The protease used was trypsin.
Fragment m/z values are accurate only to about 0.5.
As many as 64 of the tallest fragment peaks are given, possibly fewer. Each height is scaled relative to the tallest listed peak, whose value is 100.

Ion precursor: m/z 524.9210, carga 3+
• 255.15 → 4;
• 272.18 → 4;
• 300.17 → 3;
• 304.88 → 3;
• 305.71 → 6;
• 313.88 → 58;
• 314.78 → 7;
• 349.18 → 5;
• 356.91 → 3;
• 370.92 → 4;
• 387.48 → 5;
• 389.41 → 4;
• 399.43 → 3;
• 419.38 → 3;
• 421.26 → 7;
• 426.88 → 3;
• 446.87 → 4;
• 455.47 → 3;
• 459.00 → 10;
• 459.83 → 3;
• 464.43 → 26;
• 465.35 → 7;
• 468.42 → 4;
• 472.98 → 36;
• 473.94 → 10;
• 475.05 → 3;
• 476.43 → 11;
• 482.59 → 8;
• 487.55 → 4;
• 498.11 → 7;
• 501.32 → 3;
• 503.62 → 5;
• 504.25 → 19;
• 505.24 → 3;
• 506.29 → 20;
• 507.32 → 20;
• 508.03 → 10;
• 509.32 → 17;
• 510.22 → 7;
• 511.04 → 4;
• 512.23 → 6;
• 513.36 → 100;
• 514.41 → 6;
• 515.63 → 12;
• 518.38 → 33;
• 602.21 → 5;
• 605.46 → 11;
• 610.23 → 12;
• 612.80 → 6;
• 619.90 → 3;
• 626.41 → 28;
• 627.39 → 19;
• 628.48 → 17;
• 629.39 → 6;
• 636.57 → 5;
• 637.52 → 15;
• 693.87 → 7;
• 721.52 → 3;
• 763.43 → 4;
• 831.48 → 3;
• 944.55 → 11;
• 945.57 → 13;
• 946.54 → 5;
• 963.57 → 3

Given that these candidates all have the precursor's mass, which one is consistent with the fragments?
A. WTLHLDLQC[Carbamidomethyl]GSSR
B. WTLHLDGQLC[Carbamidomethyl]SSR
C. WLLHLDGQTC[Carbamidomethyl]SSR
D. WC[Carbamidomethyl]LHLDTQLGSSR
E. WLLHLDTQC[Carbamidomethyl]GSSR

The answer is WLLHLDGQTC[Carbamidomethyl]SSR, option C. Per candidate, the matched b and y ions number 5 for A, 7 for B, 14 for C, 4 for D and 9 for E.

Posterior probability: 0.99
Assignments: 272.18 -> a2, 300.17 -> b2, 349.18 -> y3, 509.32 -> y4, 510.22 -> y4 isotope, 512.23 -> y9++, 610.23 -> y5, 612.80 -> b10++, 637.52 -> y11++, 693.87 -> y12++, 945.57 -> b8-H2O, 946.54 -> b8-H2O isotope, 963.57 -> b8